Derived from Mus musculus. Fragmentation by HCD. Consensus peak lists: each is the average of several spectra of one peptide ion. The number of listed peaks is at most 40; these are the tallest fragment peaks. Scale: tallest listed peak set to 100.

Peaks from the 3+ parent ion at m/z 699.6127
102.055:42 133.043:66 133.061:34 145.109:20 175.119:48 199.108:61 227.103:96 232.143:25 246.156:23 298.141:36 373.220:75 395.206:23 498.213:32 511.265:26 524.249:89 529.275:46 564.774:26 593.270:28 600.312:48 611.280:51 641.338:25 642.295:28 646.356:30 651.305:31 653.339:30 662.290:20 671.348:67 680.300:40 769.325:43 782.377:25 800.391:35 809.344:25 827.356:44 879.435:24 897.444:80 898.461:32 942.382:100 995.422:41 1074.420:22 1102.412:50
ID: [+144.1021]-SYESSEDC[+57.0215]PEAASS[+79.9663]PTR, 0.85; or [+144.1021]-SYESSEDC[+57.0215]PEAAS[+79.9663]SPTR, 0.10
The doubt is over which residue is modified.
Modifications: an iTRAQ 4-plex tag on the N-terminus, carbamidomethylation on C8 and phosphorylation on S14; Elemental formula: C78[13C]3H126N22[15N]O38PS; Calculated monoisotopic mass: 2095.8163 Da; Intensity explained: 81%; From protein: RNA demethylase ALKBH5 (Alkbh5, Q3TSG4); Species: Mus musculus; Residues whose order the peaks leave open: S5-E6, P9-E10, A11-S14, P15-T16
Assigned peaks, assuming the first:
| m/z | ion |
|---|---|
| 102.055 | imm(E) |
| 133.043 | imm(C(cam)) |
| 145.109 | whole tag |
| 175.119 | y1 |
| 199.108 | PT internal |
| 227.103 | PE internal |
| 232.143 | b1 |
| 298.141 | PEA internal |
| 373.220 | y3 |
| 395.206 | b2 |
| 498.213 | y9^2+ |
| 524.249 | b3 |
| 529.275 | y5-98 |
| 593.270 | b4-18 |
| 600.312 | y6-98 |
| 611.280 | b4 |
| 671.348 | y7-98 |
| 680.300 | b5-18 |
| 769.325 | y7 |
| 800.391 | y8-98 |
| 809.344 | b6-18 |
| 827.356 | b6 |
| 897.444 | y9-98 |
| 898.461 | y9-98 13C |
| 942.382 | b7 |
| 995.422 | y9 |
| 1074.420 | a8 |
| 1102.412 | b8 |